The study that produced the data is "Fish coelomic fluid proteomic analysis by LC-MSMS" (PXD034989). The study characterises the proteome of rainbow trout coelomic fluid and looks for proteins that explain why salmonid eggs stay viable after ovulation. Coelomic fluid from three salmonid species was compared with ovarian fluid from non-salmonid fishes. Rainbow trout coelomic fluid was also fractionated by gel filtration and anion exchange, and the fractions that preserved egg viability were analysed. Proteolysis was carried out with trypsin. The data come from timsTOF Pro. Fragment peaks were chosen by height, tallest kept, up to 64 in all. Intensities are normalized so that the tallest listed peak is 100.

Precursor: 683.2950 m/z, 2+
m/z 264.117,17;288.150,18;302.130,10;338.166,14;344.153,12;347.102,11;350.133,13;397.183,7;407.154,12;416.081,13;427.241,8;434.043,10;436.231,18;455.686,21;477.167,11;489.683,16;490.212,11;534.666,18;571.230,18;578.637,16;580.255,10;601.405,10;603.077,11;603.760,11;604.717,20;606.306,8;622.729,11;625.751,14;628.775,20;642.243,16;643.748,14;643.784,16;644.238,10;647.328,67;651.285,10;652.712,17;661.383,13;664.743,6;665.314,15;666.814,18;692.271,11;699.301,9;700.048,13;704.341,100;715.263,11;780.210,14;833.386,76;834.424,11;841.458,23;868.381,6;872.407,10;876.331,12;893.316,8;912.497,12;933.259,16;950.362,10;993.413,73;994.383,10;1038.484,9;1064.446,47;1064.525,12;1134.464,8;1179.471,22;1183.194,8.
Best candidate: SVDAC[Carbamidomethyl]EGPNNFR
Conf.: very strong, 99%
Elemental formula: C55H84N18O21S
Monoisotopic mass: 1364.5779 Da
Intensity explained: 39%
Cleavages seen: 7 of 11
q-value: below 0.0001
Peak labels: {"704.341": "y(6)", "833.386": "y(7)", "993.413": "y(8)", "647.328": "y(5)", "1064.446": "y(9)", "1179.471": "y(10)", "436.231": "y(3)", "347.102": "internal DAC[Carbamidomethyl]", "644.238": "b(6)-H2O", "302.130": "b(3)"}